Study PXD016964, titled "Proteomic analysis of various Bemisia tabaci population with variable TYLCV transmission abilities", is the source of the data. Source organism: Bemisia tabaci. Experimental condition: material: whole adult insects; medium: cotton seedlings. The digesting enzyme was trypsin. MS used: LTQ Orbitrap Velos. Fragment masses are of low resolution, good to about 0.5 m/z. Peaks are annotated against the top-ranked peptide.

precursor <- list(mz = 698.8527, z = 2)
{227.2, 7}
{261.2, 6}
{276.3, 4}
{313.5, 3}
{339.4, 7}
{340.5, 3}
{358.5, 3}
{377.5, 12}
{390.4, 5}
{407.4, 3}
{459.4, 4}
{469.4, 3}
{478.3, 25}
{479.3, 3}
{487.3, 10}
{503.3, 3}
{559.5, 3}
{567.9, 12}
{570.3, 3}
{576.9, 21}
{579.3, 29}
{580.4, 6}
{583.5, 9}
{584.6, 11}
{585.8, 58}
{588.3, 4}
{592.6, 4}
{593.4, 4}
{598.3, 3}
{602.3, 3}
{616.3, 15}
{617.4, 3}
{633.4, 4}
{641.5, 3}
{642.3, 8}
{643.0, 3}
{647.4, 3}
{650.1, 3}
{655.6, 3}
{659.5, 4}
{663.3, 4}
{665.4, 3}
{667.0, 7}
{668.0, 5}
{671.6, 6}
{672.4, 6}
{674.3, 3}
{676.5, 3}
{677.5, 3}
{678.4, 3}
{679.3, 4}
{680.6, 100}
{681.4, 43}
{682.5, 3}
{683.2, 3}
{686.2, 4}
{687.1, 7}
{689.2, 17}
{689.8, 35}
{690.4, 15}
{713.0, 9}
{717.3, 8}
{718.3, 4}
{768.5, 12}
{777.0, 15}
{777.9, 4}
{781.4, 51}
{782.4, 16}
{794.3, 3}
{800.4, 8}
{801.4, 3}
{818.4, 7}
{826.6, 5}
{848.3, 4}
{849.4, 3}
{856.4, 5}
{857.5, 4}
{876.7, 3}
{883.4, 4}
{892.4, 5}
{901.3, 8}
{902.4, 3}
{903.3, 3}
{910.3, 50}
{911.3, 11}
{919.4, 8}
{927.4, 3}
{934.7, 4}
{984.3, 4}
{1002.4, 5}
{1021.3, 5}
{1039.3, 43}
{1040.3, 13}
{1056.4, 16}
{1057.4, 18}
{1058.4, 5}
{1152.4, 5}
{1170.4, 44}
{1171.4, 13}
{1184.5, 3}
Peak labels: 276.3 -> y2+ +TR, 478.3 -> y4+ +TT, 579.3 -> y5+ +T, 680.6 -> y6+ +T, 781.4 -> y7+ +T, 910.3 -> y8+ +E, 1039.3 -> y9+ +E, 1170.4 -> y10+ +M, 585.8 -> y10++, 642.3 -> y11++ +L, 227.2 -> b2+ +LL, 487.3 -> b4+ +ME, 616.3 -> b5+ +E, 717.3 -> b6+ +T, 818.4 -> b7+ +T, 919.4 -> b8+ +T, 663.3 -> y6-NH3+, 892.4 -> y8-H2O+, 576.9 -> y10-H2O++, 598.3 -> b5-H2O+, 800.4 -> b7-H2O+, 588.3 -> a5+, 689.8 -> prec-H2O++, 479.3 -> y4+ isotope, 580.4 -> y5+ isotope, 617.4 -> b5+ isotope, 718.3 -> b6+ isotope, 782.4 -> y7+ isotope, 801.4 -> b7-H2O+ isotope, 911.3 -> y8+ isotope, 1040.3 -> y9+ isotope, 1171.4 -> y10+ isotope
Assignment: LLMEETTTTTTR - 99%
PTMs: none | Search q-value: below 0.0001 | Source protein: LIM zinc-binding domain-containing protein (BEMITA_LOCUS429, A0A9N9ZWE0) | Protein positions: 81-92 | Protein's organism: Bemisia tabaci | Precursor neutral mass: 1395.691 Da